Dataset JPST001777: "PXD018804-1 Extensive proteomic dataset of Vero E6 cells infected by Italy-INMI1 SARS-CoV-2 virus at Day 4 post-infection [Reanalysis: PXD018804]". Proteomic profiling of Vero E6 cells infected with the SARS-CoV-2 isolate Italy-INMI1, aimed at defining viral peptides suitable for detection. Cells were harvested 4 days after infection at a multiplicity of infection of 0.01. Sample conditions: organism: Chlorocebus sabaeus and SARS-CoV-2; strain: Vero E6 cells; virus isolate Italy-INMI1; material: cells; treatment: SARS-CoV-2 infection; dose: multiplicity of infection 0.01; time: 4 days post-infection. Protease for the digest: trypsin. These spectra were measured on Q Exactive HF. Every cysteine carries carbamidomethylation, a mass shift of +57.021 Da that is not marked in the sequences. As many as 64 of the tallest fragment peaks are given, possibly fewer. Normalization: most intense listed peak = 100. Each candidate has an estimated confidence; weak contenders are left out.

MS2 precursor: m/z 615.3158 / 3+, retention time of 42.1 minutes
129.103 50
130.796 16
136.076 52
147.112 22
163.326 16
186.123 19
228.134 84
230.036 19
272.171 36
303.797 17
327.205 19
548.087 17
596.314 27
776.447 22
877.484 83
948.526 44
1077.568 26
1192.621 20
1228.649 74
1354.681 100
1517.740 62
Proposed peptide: INVYYNEATGGKYVPR
Reliability: 99%
Modifications: none; Precursor error: -0.5 ppm; Explained intensity: 70%; Neutral mass: 1842.926 Da; Residues the ladder does not order: I1-N2, G10-Y13, P15-R16
Peak labels:
136.076	imm. Y
186.123	y3^2
228.134	b2
272.171	y2
327.205	b3
596.314	y11^2
776.447	y7
877.484	y8
948.526	y9
1077.568	y10
1354.681	y12
1517.740	y13